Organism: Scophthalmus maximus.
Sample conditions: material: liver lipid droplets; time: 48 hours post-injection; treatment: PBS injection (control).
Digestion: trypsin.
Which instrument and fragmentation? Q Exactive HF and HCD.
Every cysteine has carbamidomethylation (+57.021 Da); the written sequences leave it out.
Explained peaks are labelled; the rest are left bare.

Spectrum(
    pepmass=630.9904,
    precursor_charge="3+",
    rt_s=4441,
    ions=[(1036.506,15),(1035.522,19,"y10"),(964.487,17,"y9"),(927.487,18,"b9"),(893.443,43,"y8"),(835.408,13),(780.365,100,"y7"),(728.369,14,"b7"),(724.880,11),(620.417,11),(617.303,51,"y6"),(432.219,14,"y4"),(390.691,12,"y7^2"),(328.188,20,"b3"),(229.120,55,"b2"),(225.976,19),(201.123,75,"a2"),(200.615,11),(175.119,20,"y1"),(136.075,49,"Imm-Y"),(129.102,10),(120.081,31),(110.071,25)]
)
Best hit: DLVETVAQAALYNAEGAR (very strong, 99%)
Chemical formula: C81H131N23O29; Calculated monoisotopic mass: 1889.9483 Da; Bond coverage: 10 of 17; Measured neutral mass: 1889.949 Da; Stretches of unproven order: D1-L2, E4-A7, N13-A14, E15-A17